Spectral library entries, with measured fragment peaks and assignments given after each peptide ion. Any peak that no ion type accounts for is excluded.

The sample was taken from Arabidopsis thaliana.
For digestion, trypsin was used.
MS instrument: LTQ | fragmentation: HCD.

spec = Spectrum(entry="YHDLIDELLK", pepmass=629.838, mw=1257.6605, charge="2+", msms=[
    (102.055,10,"Imm-E"),
    (110.071,38,"Imm-H"),
    (129.102,28,"y_1-18"),
    (130.086,20,"y_1-17"),
    (136.075,30,"Imm-Y"),
    (147.113,36,"y_1"),
    (253.092,12,"internal-HD"),
    (260.197,21,"y_2"),
    (273.134,31,"a_2"),
    (301.129,100,"b_2"),
    (342.202,5,"internal-DLI"),
    (358.160,10,"internal-IDE"),
    (373.280,10,"y_3"),
    (416.156,25,"b_3"),
    (457.227,4,"internal-DLID"),
    (471.243,7,"internal-LIDE"),
    (502.322,12,"y_4"),
    (529.236,7,"b_4"),
    (548.305,52,"y_9^2"),
    (617.352,10,"y_5"),
    (642.326,5,"b_5"),
    (730.437,8,"y_6"),
    (757.356,7,"b_6"),
    (843.517,12,"y_7"),
    (886.393,15,"b_7"),
    (958.545,48,"y_8"),
    (999.478,10,"b_8")
])
Est. probability: 90%
Alternative assignments: YHDLIDELIK - 10%

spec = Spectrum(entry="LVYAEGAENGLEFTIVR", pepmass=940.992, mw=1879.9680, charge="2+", msms=[
    (120.081,19,"Imm-F"),
    (136.076,100,"Imm-Y"),
    (175.119,40,"y_1"),
    (185.165,80,"a_2"),
    (201.087,14,"internal-AE"),
    (207.113,30,"internal-YA-28"),
    (213.160,100,"b_2"),
    (235.107,56,"internal-YA"),
    (243.134,6,"internal-LE"),
    (258.108,17,"internal-AEG"),
    (263.139,11,"internal-VY"),
    (274.187,27,"y_2"),
    (329.145,9,"internal-AEGA"),
    (334.176,14,"internal-VYA"),
    (364.149,37,"internal-YAE"),
    (376.223,60,"b_3"),
    (387.271,18,"y_3"),
    (419.264,9,"a_4"),
    (421.171,9,"internal-YAEG"),
    (447.259,22,"b_4"),
    (463.219,8,"internal-VYAE"),
    (488.319,26,"y_4"),
    (576.308,7,"b_5"),
    (635.387,31,"y_5"),
    (764.429,35,"y_6"),
    (877.517,13,"y_7"),
    (934.535,48,"y_8"),
    (1048.578,44,"y_9"),
    (1159.599,6,"y_10-18"),
    (1160.599,9,"y_10-17"),
    (1177.620,40,"y_10"),
    (1248.655,20,"y_11"),
    (1288.659,7,"y_12-17"),
    (1305.678,74,"y_12"),
    (1416.722,6,"y_13-18"),
    (1417.689,10,"y_13-17"),
    (1434.720,36,"y_13"),
    (1505.760,20,"y_14"),
    (1506.752,21,"y_14 13C"),
    (1668.817,12,"y_15")
])
Est. probability: 99%

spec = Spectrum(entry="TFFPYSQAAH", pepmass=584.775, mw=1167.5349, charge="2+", msms=[
    (101.071,9,"Imm-Q"),
    (110.071,28,"Imm-H"),
    (120.081,70,"Imm-F"),
    (136.075,18,"Imm-Y"),
    (156.076,24,"y_1"),
    (221.128,100,"a_2"),
    (249.123,66,"b_2"),
    (298.147,11,"y_3"),
    (387.181,34,"y_7^2"),
    (513.242,16,"y_5"),
    (618.287,8,"internal-PYSQAA"),
    (676.306,13,"y_6"),
    (773.356,31,"y_7"),
    (920.425,9,"y_8")
])
Est. probability: 99%